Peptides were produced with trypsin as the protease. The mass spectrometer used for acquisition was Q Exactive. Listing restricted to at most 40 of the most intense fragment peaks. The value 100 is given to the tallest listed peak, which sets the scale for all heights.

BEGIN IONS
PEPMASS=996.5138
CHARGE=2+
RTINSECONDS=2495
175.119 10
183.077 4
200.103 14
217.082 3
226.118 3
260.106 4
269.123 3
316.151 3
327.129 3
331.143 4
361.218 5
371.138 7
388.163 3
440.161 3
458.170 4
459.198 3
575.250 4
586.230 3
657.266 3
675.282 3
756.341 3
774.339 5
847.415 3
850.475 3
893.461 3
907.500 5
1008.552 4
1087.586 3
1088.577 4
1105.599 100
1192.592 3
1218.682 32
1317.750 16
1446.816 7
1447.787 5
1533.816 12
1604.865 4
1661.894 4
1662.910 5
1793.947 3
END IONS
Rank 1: AQMGASEVLPTGGTAFISVR
Certainty: high, 99%
Monoisotopic mass: 1991.0146 Da
Share of listed intensity explained: 86%
Bonds covered: 12 of 19
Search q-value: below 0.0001
Observed mass: 1991.013 Da
Labelled peaks:
1105.60  y11
1218.68  y12
1317.75  y13
200.10  b2
1533.82  y15
175.12  y1
371.14  b4-NH3
1662.91  y17 isotope
907.50  y9
774.34  b8
361.22  y3
331.14  b3
260.11  int. QM
1661.89  y17
1604.87  y16
1088.58  y11-NH3
183.08  b2-NH3
1008.55  y10
388.16  b4
657.27  b7-H2O
1087.59  y11-H2O
459.20  b5
675.28  b7
756.34  b8-H2O
217.08  int. SE
316.15  int. SEV
850.48  y8